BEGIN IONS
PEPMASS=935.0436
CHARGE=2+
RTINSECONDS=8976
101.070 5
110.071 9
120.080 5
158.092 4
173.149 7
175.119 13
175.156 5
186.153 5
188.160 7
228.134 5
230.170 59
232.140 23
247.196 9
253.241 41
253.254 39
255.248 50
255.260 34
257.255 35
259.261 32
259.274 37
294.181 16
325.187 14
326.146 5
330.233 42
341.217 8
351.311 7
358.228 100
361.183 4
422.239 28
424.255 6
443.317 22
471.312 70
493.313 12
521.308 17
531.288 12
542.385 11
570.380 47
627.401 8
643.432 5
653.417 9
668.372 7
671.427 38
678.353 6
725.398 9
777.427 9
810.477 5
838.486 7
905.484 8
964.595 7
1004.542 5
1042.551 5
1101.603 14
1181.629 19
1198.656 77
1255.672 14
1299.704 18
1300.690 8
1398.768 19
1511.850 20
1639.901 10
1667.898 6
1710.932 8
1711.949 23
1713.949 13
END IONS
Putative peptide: (+229.16)-QLVTPPVQVFGIEGR [near certain, 99%]
Mods: a TMT 6/10/11-plex tag on the N-terminus | Precursor error: +0.2 ppm | Bonds covered: 13 of 14 | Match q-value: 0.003 | Organism: Mytilus galloprovincialis | Measured neutral mass: 1868.073 Da | Stretches of unproven order: G11-I12
Assigned peaks: 101.070 is Imm-Q, 120.080 is Imm-F, 158.092 is y1-NH3, 175.119 is y1, 228.134 is internal VQ, 230.170 is whole tag, 232.140 is y2, 294.181 is internal PPV, 325.187 is internal PVQ, 330.233 is a1, 358.228 is b1, 361.183 is y3, 422.239 is internal PPVQ, 424.255 is internal PVQV, 443.317 is a2, 471.312 is b2, 521.308 is internal PPVQV, 531.288 is y5, 542.385 is a3, 570.380 is b3, 643.432 is a4, 653.417 is b4-H2O, 668.372 is internal PPVQVF, 671.427 is b4, 678.353 is y6, 777.427 is y7, 905.484 is y8, 964.595 is b7, 1004.542 is y9, 1101.603 is y10, 1181.629 is y11-NH3, 1198.656 is y11, 1299.704 is y12, 1398.768 is y13, 1511.850 is y14

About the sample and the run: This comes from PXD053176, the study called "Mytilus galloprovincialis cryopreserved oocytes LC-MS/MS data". Sample species: Mytilus galloprovincialis. Recorded for this sample: material: oocytes; multiplexed conditions: seawater control, DMSO 1.5 M, ethylene glycol 1.5 M, each cryoprotectant with flash freezing or monitored slow freezing; fraction: 7. Cleavage enzyme: trypsin. Data acquired on LTQ Orbitrap Elite.